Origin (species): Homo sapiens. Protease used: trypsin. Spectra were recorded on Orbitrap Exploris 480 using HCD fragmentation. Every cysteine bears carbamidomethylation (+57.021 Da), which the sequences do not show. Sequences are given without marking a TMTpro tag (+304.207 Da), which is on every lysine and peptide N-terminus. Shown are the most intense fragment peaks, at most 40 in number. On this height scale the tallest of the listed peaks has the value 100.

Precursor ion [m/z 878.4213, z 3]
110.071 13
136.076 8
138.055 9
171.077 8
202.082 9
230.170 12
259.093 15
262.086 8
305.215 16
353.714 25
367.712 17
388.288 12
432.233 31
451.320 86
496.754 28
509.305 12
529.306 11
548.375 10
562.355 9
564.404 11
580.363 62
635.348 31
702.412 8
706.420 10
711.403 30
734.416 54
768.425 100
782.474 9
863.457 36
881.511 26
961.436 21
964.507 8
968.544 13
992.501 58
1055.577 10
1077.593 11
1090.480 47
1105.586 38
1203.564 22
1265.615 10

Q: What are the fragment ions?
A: [(451.320, "y_1 +K"), (580.363, "y_2 +E"), (711.403, "y_3 +M"), (768.425, "y_4 +G"), (881.511, "y_5 +L"), (968.544, "y_6 +S"), (1055.577, "y_7 +S"), (509.305, "b_2 +GF"), (961.436, "b_6"), (1090.480, "b_7 +E"), (1203.564, "b_8 +L"), (562.355, "y_2-H2O"), (635.348, "b_4-H3PO4"), (734.416, "b_5-H3PO4"), (863.457, "b_6-H3PO4"), (992.501, "b_7-H3PO4"), (1105.586, "b_8-H3PO4"), (1265.615, "b_9-H3PO4"), (202.082, "internal NS"), (259.093, "internal EE"), (262.086, "internal CT"), (305.215, "whole tag")]

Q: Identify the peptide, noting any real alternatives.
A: GFGS(ph)VEELCTNSSLGMEK
Probability: 99%